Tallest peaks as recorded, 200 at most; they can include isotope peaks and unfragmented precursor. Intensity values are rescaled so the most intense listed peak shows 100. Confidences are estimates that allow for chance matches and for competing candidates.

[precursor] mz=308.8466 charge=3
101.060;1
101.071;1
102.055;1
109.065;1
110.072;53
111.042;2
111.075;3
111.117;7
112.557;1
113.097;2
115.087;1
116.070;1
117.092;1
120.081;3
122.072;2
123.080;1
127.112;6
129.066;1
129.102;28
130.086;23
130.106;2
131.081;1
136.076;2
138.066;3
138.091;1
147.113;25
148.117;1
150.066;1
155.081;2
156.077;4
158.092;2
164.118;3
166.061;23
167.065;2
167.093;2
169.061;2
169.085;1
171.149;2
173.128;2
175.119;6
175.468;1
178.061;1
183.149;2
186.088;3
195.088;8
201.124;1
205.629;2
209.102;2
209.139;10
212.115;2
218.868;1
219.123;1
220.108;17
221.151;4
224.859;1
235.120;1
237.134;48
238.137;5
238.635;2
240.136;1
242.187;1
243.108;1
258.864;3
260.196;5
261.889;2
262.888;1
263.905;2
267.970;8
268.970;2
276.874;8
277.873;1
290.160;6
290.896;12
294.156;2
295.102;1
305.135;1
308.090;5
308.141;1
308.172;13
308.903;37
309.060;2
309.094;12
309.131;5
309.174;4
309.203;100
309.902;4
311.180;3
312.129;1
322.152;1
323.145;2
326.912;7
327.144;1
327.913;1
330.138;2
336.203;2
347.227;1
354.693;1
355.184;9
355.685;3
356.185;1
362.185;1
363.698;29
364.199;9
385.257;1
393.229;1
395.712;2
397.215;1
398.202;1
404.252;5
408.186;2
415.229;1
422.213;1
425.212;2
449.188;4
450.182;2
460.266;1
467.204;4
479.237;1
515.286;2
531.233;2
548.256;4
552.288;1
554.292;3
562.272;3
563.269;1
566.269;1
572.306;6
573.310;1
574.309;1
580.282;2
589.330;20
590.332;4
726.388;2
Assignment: VVHGQGSIK
Est. probability: 0.99
Also possible: none found
Elemental formula: C40H69N13O12
Calculated monoisotopic mass: 923.5189 Da
Precursor mass error: -1.0 ppm
Backbone bonds with an ion: 6 of 8
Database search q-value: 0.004
Protein match: ATP synthase protein YMF19 (YMF19, P93303)
Protein positions: 150-158
Ion assignments:
110.072 → imm. H
363.698 → y7^2+
129.102 → y1-H2O
147.113 → y1
130.086 → y1-NH3
589.330 → y6
355.184 → y7-NH3^2+
364.199 → y7^2+ iso1
572.306 → y6-NH3
260.196 → y2
404.252 → y4
590.332 → y6 iso1
355.685 → y7-NH3^2+ iso1
111.075 → imm. H iso1
336.203 → b3
726.388 → y7
294.156 → int VHG
171.149 → a2
515.286 → y5-NH3
323.145 → int HGQ
130.106 → y1-H2O iso1
330.138 → int GQGS
242.187 → y2-H2O
354.693 → y7-H2O^2+
347.227 → y3
148.117 → y1 iso1
573.310 → y6-NH3 iso1
243.108 → int GQG
356.185 → y7-NH3^2+ iso2
101.071 → imm. Q
422.213 → int VHGQ

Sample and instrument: Sampled organism(s): Arabidopsis thaliana. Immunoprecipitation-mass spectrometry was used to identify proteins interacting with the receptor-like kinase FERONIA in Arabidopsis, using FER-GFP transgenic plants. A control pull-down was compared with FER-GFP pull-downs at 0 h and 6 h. Experimental condition: genotype: FER-GFP transgenic; treatment: FER-GFP pull-down. Protease used: trypsin. The mass spectrometer used was Q Exactive Plus, with HCD as the fragmentation method.